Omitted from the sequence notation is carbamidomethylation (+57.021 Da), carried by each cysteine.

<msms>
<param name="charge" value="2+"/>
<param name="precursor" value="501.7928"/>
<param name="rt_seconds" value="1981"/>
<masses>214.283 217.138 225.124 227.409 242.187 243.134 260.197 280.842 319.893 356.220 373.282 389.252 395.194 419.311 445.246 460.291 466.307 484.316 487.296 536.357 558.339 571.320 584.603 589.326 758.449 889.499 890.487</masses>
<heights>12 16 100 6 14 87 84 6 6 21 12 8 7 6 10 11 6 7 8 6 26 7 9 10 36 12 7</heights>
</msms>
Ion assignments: y4 (487.296); y5 (558.339); y6 (758.449); y7 (889.499); b3 (445.246); a2 (217.138)
Suggested sequence: IMK[Lactyl]AQALR - leaning
Neutral mass: 1001.571 Da

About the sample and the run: This one is from Homo sapiens. Recorded for this sample: strain: HepG2; material: cells; health: hepatoblastoma; genotype: SIRT1 knockout; extract: lysine lactylation peptide enrichment (pan anti-Kla). Cleavage enzyme: trypsin. Setup: Q Exactive HF, HCD.